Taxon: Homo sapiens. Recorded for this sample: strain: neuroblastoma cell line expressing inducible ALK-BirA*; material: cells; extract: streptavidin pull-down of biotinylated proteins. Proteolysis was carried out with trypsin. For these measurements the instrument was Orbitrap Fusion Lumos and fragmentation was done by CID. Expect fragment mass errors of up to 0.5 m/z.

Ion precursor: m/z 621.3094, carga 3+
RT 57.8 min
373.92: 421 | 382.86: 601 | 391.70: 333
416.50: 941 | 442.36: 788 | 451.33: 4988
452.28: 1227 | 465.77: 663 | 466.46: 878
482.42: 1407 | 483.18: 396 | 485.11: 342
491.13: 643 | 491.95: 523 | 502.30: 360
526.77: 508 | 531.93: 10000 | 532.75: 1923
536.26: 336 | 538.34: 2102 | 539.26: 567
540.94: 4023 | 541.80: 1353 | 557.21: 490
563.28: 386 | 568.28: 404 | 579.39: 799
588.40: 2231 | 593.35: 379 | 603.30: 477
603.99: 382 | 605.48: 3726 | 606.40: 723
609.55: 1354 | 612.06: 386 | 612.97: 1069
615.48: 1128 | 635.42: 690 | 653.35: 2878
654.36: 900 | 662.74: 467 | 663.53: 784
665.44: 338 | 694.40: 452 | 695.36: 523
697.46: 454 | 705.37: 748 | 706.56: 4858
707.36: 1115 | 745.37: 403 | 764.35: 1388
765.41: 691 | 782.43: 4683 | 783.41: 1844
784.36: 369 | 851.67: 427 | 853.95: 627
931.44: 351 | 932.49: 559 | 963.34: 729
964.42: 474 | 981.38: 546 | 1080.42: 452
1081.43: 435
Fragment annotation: y1 451.33; y1+i 452.28; b6-H2O^2 482.42; b7-H2O^2 531.93; y2 538.34; y2+i 539.26; b7^2 540.94; a3 588.40; b8^2 605.48; y3 653.35; y3+i 654.36; b10^2 706.56; b4 745.37; y4-H2O 764.35; y4 782.43; y4+i 783.41; b6 981.38; b7 1080.42
Sequence: (+304.21)-VDPEC(+45.99)SVEDSK(+304.21)
Conf.: 0.99
Modifications: a TMTpro tag on the N-terminus, methylthio (MMTS) blocking on C5 and a TMTpro tag on K11; Theoretical neutral mass: 1860.9094 Da; Error: -1.7 ppm; Explained intensity: 62%; Bond coverage: 6 of 10; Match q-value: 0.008; Source protein: Protein AHNAK2 (AHNAK2, Q8IVF2); Protein positions: 4975-4985; Organism: Homo sapiens; Residues whose order the peaks leave open: V1-E4, C5-S6